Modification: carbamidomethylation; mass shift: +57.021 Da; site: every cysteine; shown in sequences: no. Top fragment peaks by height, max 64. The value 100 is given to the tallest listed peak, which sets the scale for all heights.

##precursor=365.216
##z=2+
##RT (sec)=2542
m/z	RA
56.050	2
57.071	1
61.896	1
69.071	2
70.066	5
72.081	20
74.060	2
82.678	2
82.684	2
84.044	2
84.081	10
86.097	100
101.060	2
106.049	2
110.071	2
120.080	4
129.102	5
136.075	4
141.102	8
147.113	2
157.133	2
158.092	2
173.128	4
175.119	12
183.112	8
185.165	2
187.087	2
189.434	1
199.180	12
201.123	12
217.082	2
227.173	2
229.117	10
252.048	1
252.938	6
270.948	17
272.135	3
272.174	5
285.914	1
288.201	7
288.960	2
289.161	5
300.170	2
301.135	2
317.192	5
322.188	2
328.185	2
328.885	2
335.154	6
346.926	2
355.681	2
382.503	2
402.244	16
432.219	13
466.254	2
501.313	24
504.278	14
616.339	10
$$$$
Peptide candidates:
- IDLGVGR - favoured
Labelled peaks:
72.081: immonium V
86.097: immonium L/I
158.092: y1-NH3+
175.119: y1+
201.123: a2+
229.117: b2+
501.313: y5+
616.339: y6+

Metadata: Sample organism: Bacillus atrophaeus ATCC 9372. Sample conditions: strain: ATCC 9372; material: spores; extract: SDS-PAGE single band, trypsin digest. The protease used was trypsin. The instrument was Q Exactive HF.